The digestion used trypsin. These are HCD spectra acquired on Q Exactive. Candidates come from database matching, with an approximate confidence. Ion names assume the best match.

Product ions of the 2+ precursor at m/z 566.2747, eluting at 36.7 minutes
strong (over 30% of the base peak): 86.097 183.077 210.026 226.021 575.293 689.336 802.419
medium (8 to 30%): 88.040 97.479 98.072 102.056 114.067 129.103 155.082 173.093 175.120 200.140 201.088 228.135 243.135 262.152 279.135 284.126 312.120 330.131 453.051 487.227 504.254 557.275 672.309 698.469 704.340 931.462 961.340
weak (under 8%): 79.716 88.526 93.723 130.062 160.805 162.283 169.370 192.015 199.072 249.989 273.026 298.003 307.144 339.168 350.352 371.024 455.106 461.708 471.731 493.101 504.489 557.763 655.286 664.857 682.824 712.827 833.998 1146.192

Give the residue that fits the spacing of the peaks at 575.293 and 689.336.
The match is asparagine (N): gap 114.043, residue mass 114.043.

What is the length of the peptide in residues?
10 residues.

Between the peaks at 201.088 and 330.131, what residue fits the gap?
It works out to 129.043, which fits glutamate (E) (residue mass 129.043).

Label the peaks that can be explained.
| m/z | ion |
|---|---|
| 86.097 | L/I immonium |
| 102.056 | a1 |
| 173.093 | a2 |
| 175.120 | y1 |
| 183.077 | b2-H2O |
| 200.140 | LN-CO internal |
| 201.088 | b2 |
| 228.135 | LN internal |
| 243.135 | EL internal |
| 262.152 | y2 |
| 312.120 | b3-H2O |
| 330.131 | b3 |
| 487.227 | y4-NH3 |
| 504.254 | y4 |
| 557.275 | parent-H2O++ |
| 557.763 | parent-NH3++ |
| 575.293 | y5 |
| 672.309 | y6-NH3 |
| 689.336 | y6 |
| 802.419 | y7 |
| 931.462 | y8 |

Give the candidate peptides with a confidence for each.
EAELNANQSR
Estimated probability: 99%
Other candidates: n/a